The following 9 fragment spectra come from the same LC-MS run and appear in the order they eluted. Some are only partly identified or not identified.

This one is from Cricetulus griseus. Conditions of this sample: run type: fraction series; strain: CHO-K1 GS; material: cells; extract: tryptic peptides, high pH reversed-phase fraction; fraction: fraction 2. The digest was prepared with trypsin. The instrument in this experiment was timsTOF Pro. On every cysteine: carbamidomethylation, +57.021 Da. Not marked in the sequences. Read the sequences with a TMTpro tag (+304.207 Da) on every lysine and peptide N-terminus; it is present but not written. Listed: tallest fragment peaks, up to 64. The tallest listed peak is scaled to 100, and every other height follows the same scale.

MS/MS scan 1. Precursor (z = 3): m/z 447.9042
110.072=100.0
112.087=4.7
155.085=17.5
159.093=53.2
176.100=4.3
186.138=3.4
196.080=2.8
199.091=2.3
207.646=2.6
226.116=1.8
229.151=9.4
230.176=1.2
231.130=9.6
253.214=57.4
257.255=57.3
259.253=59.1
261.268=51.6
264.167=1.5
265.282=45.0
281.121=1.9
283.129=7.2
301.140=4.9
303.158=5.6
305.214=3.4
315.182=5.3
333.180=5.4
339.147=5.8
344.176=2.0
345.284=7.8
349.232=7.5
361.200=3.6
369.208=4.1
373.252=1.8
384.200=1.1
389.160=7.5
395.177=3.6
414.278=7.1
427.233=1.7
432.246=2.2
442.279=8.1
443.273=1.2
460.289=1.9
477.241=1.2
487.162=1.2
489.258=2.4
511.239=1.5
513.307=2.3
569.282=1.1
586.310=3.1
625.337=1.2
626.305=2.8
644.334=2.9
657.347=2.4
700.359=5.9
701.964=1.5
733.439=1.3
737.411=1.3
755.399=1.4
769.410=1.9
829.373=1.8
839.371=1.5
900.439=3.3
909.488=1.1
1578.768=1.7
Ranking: {"HAEGGPGAWR": 0.99}
Protein match: RecQ-mediated genome instability protein 2 (Rmi2, A0A8C2QLV4); Stretches of unproven order: W9-R10
Fragment assignments:
110.072=100.0 [imm. H]
112.087=4.7 [imm. R-NH3]
155.085=17.5 [unassigned]
159.093=53.2 [imm. W]
176.100=4.3 [unassigned]
186.138=3.4 [unassigned]
196.080=2.8 [unassigned]
199.091=2.3 [unassigned]
207.646=2.6 [unassigned]
226.116=1.8 [unassigned]
229.151=9.4 [unassigned]
230.176=1.2 [unassigned]
231.130=9.6 [unassigned]
253.214=57.4 [unassigned]
257.255=57.3 [unassigned]
259.253=59.1 [unassigned]
261.268=51.6 [unassigned]
264.167=1.5 [unassigned]
265.282=45.0 [unassigned]
281.121=1.9 [unassigned]
283.129=7.2 [unassigned]
301.140=4.9 [unassigned]
303.158=5.6 [unassigned]
305.214=3.4 [intact tag]
315.182=5.3 [unassigned]
333.180=5.4 [unassigned]
339.147=5.8 [unassigned]
344.176=2.0 [y2-NH3]
345.284=7.8 [unassigned]
349.232=7.5 [unassigned]
361.200=3.6 [y2]
369.208=4.1 [unassigned]
373.252=1.8 [unassigned]
384.200=1.1 [unassigned]
389.160=7.5 [unassigned]
395.177=3.6 [unassigned]
414.278=7.1 [a1]
427.233=1.7 [b6++]
432.246=2.2 [y3]
442.279=8.1 [b1]
443.273=1.2 [unassigned]
460.289=1.9 [unassigned]
477.241=1.2 [unassigned]
487.162=1.2 [unassigned]
489.258=2.4 [y4]
511.239=1.5 [unassigned]
513.307=2.3 [b2]
569.282=1.1 [y5-NH3]
586.310=3.1 [y5]
625.337=1.2 [unassigned]
626.305=2.8 [y6-NH3]
644.334=2.9 [unassigned]
657.347=2.4 [unassigned]
700.359=5.9 [y7]
701.964=1.5 [unassigned]
733.439=1.3 [unassigned]
737.411=1.3 [unassigned]
755.399=1.4 [unassigned]
769.410=1.9 [unassigned]
829.373=1.8 [unassigned]
839.371=1.5 [unassigned]
900.439=3.3 [y9]
909.488=1.1 [unassigned]
1578.768=1.7 [unassigned]

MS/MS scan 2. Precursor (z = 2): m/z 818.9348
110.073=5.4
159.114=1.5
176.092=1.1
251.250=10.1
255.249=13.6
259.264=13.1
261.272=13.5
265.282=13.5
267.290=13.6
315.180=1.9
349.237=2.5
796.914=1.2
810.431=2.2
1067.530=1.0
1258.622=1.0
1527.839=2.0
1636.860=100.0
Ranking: {"QHTFVETESVR": 0.60}
Fragment assignments:
110.073=5.4 [imm. H]
159.114=1.5 [unassigned]
176.092=1.1 [unassigned]
251.250=10.1 [unassigned]
255.249=13.6 [unassigned]
259.264=13.1 [unassigned]
261.272=13.5 [unassigned]
265.282=13.5 [unassigned]
267.290=13.6 [unassigned]
315.180=1.9 [unassigned]
349.237=2.5 [unassigned]
796.914=1.2 [unassigned]
810.431=2.2 [parent-NH3++]
1067.530=1.0 [y9]
1258.622=1.0 [b8-H2O]
1527.839=2.0 [unassigned]
1636.860=100.0 [parent]

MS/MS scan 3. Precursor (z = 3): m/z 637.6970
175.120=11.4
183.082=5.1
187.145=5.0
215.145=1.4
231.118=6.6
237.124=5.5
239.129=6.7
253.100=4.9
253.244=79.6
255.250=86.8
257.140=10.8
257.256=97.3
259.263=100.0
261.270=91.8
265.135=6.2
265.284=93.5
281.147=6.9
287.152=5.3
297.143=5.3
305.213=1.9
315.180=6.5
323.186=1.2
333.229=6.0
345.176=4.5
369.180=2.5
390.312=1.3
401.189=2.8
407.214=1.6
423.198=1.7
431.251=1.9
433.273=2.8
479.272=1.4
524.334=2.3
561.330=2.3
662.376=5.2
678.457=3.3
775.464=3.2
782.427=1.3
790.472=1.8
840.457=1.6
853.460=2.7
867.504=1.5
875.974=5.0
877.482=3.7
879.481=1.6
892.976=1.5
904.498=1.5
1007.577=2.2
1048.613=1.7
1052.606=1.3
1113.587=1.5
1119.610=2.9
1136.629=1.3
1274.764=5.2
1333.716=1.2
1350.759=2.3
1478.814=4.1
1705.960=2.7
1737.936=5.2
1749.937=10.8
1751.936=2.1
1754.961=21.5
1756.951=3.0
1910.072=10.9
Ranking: {"QQTLEAEEAKR": 0.90}
Stretches of unproven order: A6-E8, A9-K10
Fragment assignments:
175.120=11.4 [y1]
183.082=5.1 [unassigned]
187.145=5.0 [unassigned]
215.145=1.4 [unassigned]
231.118=6.6 [unassigned]
237.124=5.5 [unassigned]
239.129=6.7 [unassigned]
253.100=4.9 [unassigned]
253.244=79.6 [unassigned]
255.250=86.8 [unassigned]
257.140=10.8 [unassigned]
257.256=97.3 [unassigned]
259.263=100.0 [unassigned]
261.270=91.8 [unassigned]
265.135=6.2 [unassigned]
265.284=93.5 [unassigned]
281.147=6.9 [unassigned]
287.152=5.3 [unassigned]
297.143=5.3 [unassigned]
305.213=1.9 [intact tag]
315.180=6.5 [unassigned]
323.186=1.2 [unassigned]
333.229=6.0 [unassigned]
345.176=4.5 [unassigned]
369.180=2.5 [unassigned]
390.312=1.3 [unassigned]
401.189=2.8 [unassigned]
407.214=1.6 [unassigned]
423.198=1.7 [unassigned]
431.251=1.9 [unassigned]
433.273=2.8 [b1]
479.272=1.4 [unassigned]
524.334=2.3 [unassigned]
561.330=2.3 [b2]
662.376=5.2 [b3]
678.457=3.3 [y3]
775.464=3.2 [b4]
782.427=1.3 [unassigned]
790.472=1.8 [y4-NH3]
840.457=1.6 [unassigned]
853.460=2.7 [unassigned]
867.504=1.5 [unassigned]
875.974=5.0 [unassigned]
877.482=3.7 [unassigned]
879.481=1.6 [unassigned]
892.976=1.5 [unassigned]
904.498=1.5 [b5]
1007.577=2.2 [y6]
1048.613=1.7 [unassigned]
1052.606=1.3 [unassigned]
1113.587=1.5 [unassigned]
1119.610=2.9 [y7-NH3]
1136.629=1.3 [y7]
1274.764=5.2 [unassigned]
1333.716=1.2 [y9-NH3]
1350.759=2.3 [y9]
1478.814=4.1 [y10]
1705.960=2.7 [unassigned]
1737.936=5.2 [unassigned]
1749.937=10.8 [unassigned]
1751.936=2.1 [unassigned]
1754.961=21.5 [unassigned]
1756.951=3.0 [unassigned]
1910.072=10.9 [unassigned]

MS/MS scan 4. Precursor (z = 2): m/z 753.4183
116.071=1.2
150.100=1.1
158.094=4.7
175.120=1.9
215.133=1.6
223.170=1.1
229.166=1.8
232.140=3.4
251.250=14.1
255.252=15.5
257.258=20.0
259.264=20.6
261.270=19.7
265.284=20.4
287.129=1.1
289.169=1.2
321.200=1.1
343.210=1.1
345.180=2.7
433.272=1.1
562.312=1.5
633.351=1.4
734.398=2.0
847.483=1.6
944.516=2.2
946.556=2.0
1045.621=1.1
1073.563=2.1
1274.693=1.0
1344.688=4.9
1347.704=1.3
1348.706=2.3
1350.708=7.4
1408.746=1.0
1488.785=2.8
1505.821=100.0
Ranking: {"QEATLVVGGDGR": 0.90}
Protein match: Phosphoglucomutase-1 (Pgm1, A0A8C2N9R4); Stretches of unproven order: G8-D10
Fragment assignments:
116.071=1.2 [unassigned]
150.100=1.1 [unassigned]
158.094=4.7 [y1-NH3]
175.120=1.9 [y1]
215.133=1.6 [unassigned]
223.170=1.1 [unassigned]
229.166=1.8 [unassigned]
232.140=3.4 [y2]
251.250=14.1 [unassigned]
255.252=15.5 [unassigned]
257.258=20.0 [unassigned]
259.264=20.6 [unassigned]
261.270=19.7 [unassigned]
265.284=20.4 [unassigned]
287.129=1.1 [unassigned]
289.169=1.2 [unassigned]
321.200=1.1 [unassigned]
343.210=1.1 [unassigned]
345.180=2.7 [unassigned]
433.272=1.1 [b1]
562.312=1.5 [b2]
633.351=1.4 [b3]
734.398=2.0 [b4]
847.483=1.6 [b5]
944.516=2.2 [y10]
946.556=2.0 [b6]
1045.621=1.1 [b7]
1073.563=2.1 [y11]
1274.693=1.0 [b10]
1344.688=4.9 [unassigned]
1347.704=1.3 [unassigned]
1348.706=2.3 [unassigned]
1350.708=7.4 [unassigned]
1408.746=1.0 [unassigned]
1488.785=2.8 [unassigned]
1505.821=100.0 [parent]

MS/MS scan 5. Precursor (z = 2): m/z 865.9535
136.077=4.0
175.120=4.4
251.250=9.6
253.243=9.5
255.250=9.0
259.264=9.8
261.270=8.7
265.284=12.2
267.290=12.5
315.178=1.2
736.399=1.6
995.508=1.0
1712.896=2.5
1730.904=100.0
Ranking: {"QGGEGYVPTSYLR": 0.60}
Fragment assignments:
136.077=4.0 [imm. Y]
175.120=4.4 [y1]
251.250=9.6 [unassigned]
253.243=9.5 [unassigned]
255.250=9.0 [unassigned]
259.264=9.8 [unassigned]
261.270=8.7 [unassigned]
265.284=12.2 [unassigned]
267.290=12.5 [unassigned]
315.178=1.2 [unassigned]
736.399=1.6 [y6]
995.508=1.0 [b7]
1712.896=2.5 [unassigned]
1730.904=100.0 [parent]

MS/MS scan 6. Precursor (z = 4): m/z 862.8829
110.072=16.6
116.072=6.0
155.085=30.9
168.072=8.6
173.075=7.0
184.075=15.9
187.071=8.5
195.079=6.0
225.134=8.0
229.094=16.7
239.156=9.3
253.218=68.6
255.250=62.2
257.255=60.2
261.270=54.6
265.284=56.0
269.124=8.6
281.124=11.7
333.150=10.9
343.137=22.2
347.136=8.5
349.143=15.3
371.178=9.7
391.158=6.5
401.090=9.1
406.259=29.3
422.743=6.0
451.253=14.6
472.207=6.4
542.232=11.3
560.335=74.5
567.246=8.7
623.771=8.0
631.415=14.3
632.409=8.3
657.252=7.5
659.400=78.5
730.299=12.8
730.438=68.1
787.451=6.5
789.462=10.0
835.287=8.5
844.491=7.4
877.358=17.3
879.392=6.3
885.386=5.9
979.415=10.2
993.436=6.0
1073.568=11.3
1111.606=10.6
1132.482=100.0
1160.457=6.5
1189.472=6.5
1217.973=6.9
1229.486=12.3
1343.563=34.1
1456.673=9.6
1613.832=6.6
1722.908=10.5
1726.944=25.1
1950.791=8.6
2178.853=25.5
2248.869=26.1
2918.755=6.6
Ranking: {"TPGVAGGGGGGGAADDGGCGCLPNPGTFEECHR": 0.90}
Protein match: Translocase of outer mitochondrial membrane 40 (A0A8C2M1E3); Stretches of unproven order: P2-G3, A14-C21, P25-T27, C31-R33
Fragment assignments:
110.072=16.6 [imm. H]
116.072=6.0 [unassigned]
155.085=30.9 [unassigned]
168.072=8.6 [unassigned]
173.075=7.0 [unassigned]
184.075=15.9 [unassigned]
187.071=8.5 [int. AD]
195.079=6.0 [unassigned]
225.134=8.0 [unassigned]
229.094=16.7 [int. GGGG]
239.156=9.3 [unassigned]
253.218=68.6 [unassigned]
255.250=62.2 [unassigned]
257.255=60.2 [unassigned]
261.270=54.6 [unassigned]
265.284=56.0 [unassigned]
269.124=8.6 [int. NPG]
281.124=11.7 [unassigned]
333.150=10.9 [unassigned]
343.137=22.2 [unassigned]
347.136=8.5 [unassigned]
349.143=15.3 [unassigned]
371.178=9.7 [unassigned]
391.158=6.5 [unassigned]
401.090=9.1 [unassigned]
406.259=29.3 [b1]
422.743=6.0 [unassigned]
451.253=14.6 [unassigned]
472.207=6.4 [y3]
542.232=11.3 [unassigned]
560.335=74.5 [b3]
567.246=8.7 [unassigned]
623.771=8.0 [y10++]
631.415=14.3 [unassigned]
632.409=8.3 [unassigned]
657.252=7.5 [unassigned]
659.400=78.5 [b4]
730.299=12.8 [y5]
730.438=68.1 [b5]
787.451=6.5 [b6]
789.462=10.0 [unassigned]
835.287=8.5 [unassigned]
844.491=7.4 [b7]
877.358=17.3 [y6]
879.392=6.3 [unassigned]
885.386=5.9 [unassigned]
979.415=10.2 [unassigned]
993.436=6.0 [unassigned]
1073.568=11.3 [unassigned]
1111.606=10.6 [unassigned]
1132.482=100.0 [y9]
1160.457=6.5 [y21++]
1189.472=6.5 [unassigned]
1217.973=6.9 [unassigned]
1229.486=12.3 [y10-NH3]
1343.563=34.1 [y11]
1456.673=9.6 [y12]
1613.832=6.6 [unassigned]
1722.908=10.5 [unassigned]
1726.944=25.1 [unassigned]
1950.791=8.6 [unassigned]
2178.853=25.5 [unassigned]
2248.869=26.1 [y20]
2918.755=6.6 [unassigned]

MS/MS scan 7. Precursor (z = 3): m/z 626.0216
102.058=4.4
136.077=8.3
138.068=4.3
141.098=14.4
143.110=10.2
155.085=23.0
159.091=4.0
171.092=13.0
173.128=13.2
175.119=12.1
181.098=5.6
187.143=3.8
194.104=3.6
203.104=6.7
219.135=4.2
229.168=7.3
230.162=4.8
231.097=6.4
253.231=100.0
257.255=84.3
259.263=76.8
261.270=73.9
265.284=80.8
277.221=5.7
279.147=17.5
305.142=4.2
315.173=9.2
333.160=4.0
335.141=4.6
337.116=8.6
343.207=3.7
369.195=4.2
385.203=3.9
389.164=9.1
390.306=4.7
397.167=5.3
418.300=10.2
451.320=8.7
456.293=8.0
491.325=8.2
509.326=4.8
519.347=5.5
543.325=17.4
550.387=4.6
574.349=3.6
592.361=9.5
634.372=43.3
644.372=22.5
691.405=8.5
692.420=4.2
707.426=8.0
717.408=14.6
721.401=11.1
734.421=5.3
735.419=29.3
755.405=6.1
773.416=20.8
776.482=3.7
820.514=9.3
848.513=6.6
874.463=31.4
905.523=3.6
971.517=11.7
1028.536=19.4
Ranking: {"ITDTIGPTETSIAPR": 0.90}
Stretches of unproven order: A13-P14
Fragment assignments:
102.058=4.4 [unassigned]
136.077=8.3 [unassigned]
138.068=4.3 [unassigned]
141.098=14.4 [unassigned]
143.110=10.2 [unassigned]
155.085=23.0 [unassigned]
159.091=4.0 [unassigned]
171.092=13.0 [unassigned]
173.128=13.2 [unassigned]
175.119=12.1 [y1]
181.098=5.6 [unassigned]
187.143=3.8 [unassigned]
194.104=3.6 [unassigned]
203.104=6.7 [unassigned]
219.135=4.2 [unassigned]
229.168=7.3 [unassigned]
230.162=4.8 [unassigned]
231.097=6.4 [unassigned]
253.231=100.0 [unassigned]
257.255=84.3 [unassigned]
259.263=76.8 [unassigned]
261.270=73.9 [unassigned]
265.284=80.8 [unassigned]
277.221=5.7 [unassigned]
279.147=17.5 [unassigned]
305.142=4.2 [unassigned]
315.173=9.2 [unassigned]
333.160=4.0 [unassigned]
335.141=4.6 [unassigned]
337.116=8.6 [unassigned]
343.207=3.7 [y3]
369.195=4.2 [unassigned]
385.203=3.9 [unassigned]
389.164=9.1 [unassigned]
390.306=4.7 [a1]
397.167=5.3 [unassigned]
418.300=10.2 [b1]
451.320=8.7 [unassigned]
456.293=8.0 [y4]
491.325=8.2 [unassigned]
509.326=4.8 [unassigned]
519.347=5.5 [b2]
543.325=17.4 [y5]
550.387=4.6 [unassigned]
574.349=3.6 [unassigned]
592.361=9.5 [unassigned]
634.372=43.3 [b3]
644.372=22.5 [y6]
691.405=8.5 [unassigned]
692.420=4.2 [unassigned]
707.426=8.0 [a4]
717.408=14.6 [b4-H2O]
721.401=11.1 [unassigned]
734.421=5.3 [unassigned]
735.419=29.3 [b4]
755.405=6.1 [y7-H2O]
773.416=20.8 [y7]
776.482=3.7 [unassigned]
820.514=9.3 [a5]
848.513=6.6 [b5]
874.463=31.4 [y8]
905.523=3.6 [b6]
971.517=11.7 [y9]
1028.536=19.4 [y10]

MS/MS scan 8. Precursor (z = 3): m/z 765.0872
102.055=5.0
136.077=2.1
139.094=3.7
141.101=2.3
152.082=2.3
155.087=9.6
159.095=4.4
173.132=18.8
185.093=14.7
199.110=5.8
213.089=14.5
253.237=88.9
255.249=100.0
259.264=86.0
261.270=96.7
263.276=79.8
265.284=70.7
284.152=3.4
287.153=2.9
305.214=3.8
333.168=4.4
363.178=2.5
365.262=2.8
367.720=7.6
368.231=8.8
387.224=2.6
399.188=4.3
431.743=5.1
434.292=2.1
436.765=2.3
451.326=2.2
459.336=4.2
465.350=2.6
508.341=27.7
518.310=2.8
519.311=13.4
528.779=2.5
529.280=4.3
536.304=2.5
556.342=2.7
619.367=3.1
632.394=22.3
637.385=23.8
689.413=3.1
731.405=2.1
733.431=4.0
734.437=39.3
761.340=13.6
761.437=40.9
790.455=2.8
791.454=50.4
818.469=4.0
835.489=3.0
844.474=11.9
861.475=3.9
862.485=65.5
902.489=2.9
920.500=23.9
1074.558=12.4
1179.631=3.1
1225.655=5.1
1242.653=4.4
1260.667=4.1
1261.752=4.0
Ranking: {"VDIETPDVSLEGPEGK": 0.99}
Stretches of unproven order: V1-D2, P6-D7, V8-S9, G15-K16
Fragment assignments:
102.055=5.0 [imm. E]
136.077=2.1 [unassigned]
139.094=3.7 [unassigned]
141.101=2.3 [unassigned]
152.082=2.3 [unassigned]
155.087=9.6 [unassigned]
159.095=4.4 [unassigned]
173.132=18.8 [unassigned]
185.093=14.7 [unassigned]
199.110=5.8 [unassigned]
213.089=14.5 [unassigned]
253.237=88.9 [unassigned]
255.249=100.0 [unassigned]
259.264=86.0 [unassigned]
261.270=96.7 [unassigned]
263.276=79.8 [unassigned]
265.284=70.7 [unassigned]
284.152=3.4 [unassigned]
287.153=2.9 [unassigned]
305.214=3.8 [intact tag]
333.168=4.4 [unassigned]
363.178=2.5 [unassigned]
365.262=2.8 [unassigned]
367.720=7.6 [y4++]
368.231=8.8 [unassigned]
387.224=2.6 [y5-H2O++]
399.188=4.3 [int. PDVS]
431.743=5.1 [unassigned]
434.292=2.1 [y1-NH3]
436.765=2.3 [unassigned]
451.326=2.2 [unassigned]
459.336=4.2 [unassigned]
465.350=2.6 [unassigned]
508.341=27.7 [y2]
518.310=2.8 [unassigned]
519.311=13.4 [b2]
528.779=2.5 [unassigned]
529.280=4.3 [unassigned]
536.304=2.5 [unassigned]
556.342=2.7 [unassigned]
619.367=3.1 [unassigned]
632.394=22.3 [b3]
637.385=23.8 [y3]
689.413=3.1 [unassigned]
731.405=2.1 [unassigned]
733.431=4.0 [unassigned]
734.437=39.3 [y4]
761.340=13.6 [unassigned]
761.437=40.9 [b4]
790.455=2.8 [unassigned]
791.454=50.4 [y5]
818.469=4.0 [unassigned]
835.489=3.0 [unassigned]
844.474=11.9 [b5-H2O]
861.475=3.9 [unassigned]
862.485=65.5 [b5]
902.489=2.9 [y6-H2O]
920.500=23.9 [y6]
1074.558=12.4 [b7]
1179.631=3.1 [unassigned]
1225.655=5.1 [unassigned]
1242.653=4.4 [b9-H2O]
1260.667=4.1 [b9]
1261.752=4.0 [unassigned]

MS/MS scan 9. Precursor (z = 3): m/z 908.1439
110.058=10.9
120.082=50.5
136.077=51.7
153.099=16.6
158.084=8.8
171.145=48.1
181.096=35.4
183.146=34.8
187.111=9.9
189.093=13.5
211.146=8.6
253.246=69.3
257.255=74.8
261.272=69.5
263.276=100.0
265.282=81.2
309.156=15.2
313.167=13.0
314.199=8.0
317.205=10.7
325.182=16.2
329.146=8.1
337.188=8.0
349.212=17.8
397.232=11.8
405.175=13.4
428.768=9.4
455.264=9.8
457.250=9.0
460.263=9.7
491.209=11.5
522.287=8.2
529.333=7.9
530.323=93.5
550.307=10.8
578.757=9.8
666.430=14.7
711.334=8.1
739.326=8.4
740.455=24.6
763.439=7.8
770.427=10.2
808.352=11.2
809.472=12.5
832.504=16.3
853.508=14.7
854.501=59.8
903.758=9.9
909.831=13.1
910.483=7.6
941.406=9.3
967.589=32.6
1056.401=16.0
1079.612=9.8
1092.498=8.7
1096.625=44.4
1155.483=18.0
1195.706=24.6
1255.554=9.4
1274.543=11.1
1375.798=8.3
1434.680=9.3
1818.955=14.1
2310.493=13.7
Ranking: {"GPAPLNLEVPTYEFTSDDVVVVG": 0.90}
Stretches of unproven order: G1-A3, P4-L5, P10-G23
Fragment assignments:
110.058=10.9 [unassigned]
120.082=50.5 [imm. F]
136.077=51.7 [imm. Y]
153.099=16.6 [unassigned]
158.084=8.8 [unassigned]
171.145=48.1 [unassigned]
181.096=35.4 [unassigned]
183.146=34.8 [unassigned]
187.111=9.9 [unassigned]
189.093=13.5 [unassigned]
211.146=8.6 [unassigned]
253.246=69.3 [unassigned]
257.255=74.8 [unassigned]
261.272=69.5 [unassigned]
263.276=100.0 [unassigned]
265.282=81.2 [unassigned]
309.156=15.2 [unassigned]
313.167=13.0 [unassigned]
314.199=8.0 [unassigned]
317.205=10.7 [unassigned]
325.182=16.2 [unassigned]
329.146=8.1 [unassigned]
337.188=8.0 [unassigned]
349.212=17.8 [unassigned]
397.232=11.8 [unassigned]
405.175=13.4 [unassigned]
428.768=9.4 [unassigned]
455.264=9.8 [unassigned]
457.250=9.0 [unassigned]
460.263=9.7 [unassigned]
491.209=11.5 [int. PTYE]
522.287=8.2 [unassigned]
529.333=7.9 [unassigned]
530.323=93.5 [b3]
550.307=10.8 [unassigned]
578.757=9.8 [unassigned]
666.430=14.7 [unassigned]
711.334=8.1 [unassigned]
739.326=8.4 [int. PTYEFT]
740.455=24.6 [b5]
763.439=7.8 [unassigned]
770.427=10.2 [unassigned]
808.352=11.2 [unassigned]
809.472=12.5 [unassigned]
832.504=16.3 [unassigned]
853.508=14.7 [unassigned]
854.501=59.8 [b6]
903.758=9.9 [unassigned]
909.831=13.1 [unassigned]
910.483=7.6 [unassigned]
941.406=9.3 [unassigned]
967.589=32.6 [b7]
1056.401=16.0 [unassigned]
1079.612=9.8 [b8-NH3]
1092.498=8.7 [unassigned]
1096.625=44.4 [b8]
1155.483=18.0 [unassigned]
1195.706=24.6 [b9]
1255.554=9.4 [unassigned]
1274.543=11.1 [unassigned]
1375.798=8.3 [b11-H2O]
1434.680=9.3 [unassigned]
1818.955=14.1 [unassigned]
2310.493=13.7 [unassigned]